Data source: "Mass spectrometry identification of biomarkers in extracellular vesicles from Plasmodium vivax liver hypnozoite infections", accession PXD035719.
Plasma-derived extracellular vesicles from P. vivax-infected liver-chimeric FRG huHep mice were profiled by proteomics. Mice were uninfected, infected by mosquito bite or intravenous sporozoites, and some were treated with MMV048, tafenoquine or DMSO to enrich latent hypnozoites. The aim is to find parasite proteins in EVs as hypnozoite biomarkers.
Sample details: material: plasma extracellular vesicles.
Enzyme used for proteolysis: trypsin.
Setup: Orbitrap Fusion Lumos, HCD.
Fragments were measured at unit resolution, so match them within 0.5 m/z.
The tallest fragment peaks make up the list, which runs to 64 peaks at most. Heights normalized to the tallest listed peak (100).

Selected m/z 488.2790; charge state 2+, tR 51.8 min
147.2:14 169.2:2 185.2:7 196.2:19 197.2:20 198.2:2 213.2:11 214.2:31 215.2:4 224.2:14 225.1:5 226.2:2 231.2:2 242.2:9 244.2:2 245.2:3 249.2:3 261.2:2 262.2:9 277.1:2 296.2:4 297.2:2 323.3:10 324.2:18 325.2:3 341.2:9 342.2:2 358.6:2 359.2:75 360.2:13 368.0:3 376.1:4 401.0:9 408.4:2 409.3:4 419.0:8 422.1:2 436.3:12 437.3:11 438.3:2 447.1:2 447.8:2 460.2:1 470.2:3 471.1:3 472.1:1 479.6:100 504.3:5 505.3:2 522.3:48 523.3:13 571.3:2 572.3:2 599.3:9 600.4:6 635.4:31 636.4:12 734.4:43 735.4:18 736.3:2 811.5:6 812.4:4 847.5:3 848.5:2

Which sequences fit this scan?
QIVLYPDK
Match confidence: 99%
Other contenders: n/a

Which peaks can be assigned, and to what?
147.2 [y1], 262.2 [y2], 359.2 [y3], 522.3 [y4], 635.4 [y5], 734.4 [y6], 847.5 [y7], 242.2 [b2], 341.2 [b3], 244.2 [y2-H2O], 245.2 [y2-NH3], 504.3 [y4-H2O], 224.2 [b2-H2O], 323.3 [b3-H2O], 324.2 [b3-NH3], 436.3 [b4-H2O], 599.3 [b5-H2O], 811.5 [b7-H2O], 214.2 [a2], 479.6 [precursor-H2O²⁺], 360.2 [y3 iso1], 523.3 [y4 iso1], 636.4 [y5 iso1], 735.4 [y6 iso1], 848.5 [y7 iso1]

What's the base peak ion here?
Identity of m/z 479.6: precursor-H2O²⁺ - the whole peptide after loss of water.

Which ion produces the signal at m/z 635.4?
mz=635.4; ion=y5; description=the last 5 residues (LYPDK), charge 1+

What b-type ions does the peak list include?
b2 and b3.

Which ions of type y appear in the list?
y1, y2, y3, y4, y5, y6 and y7.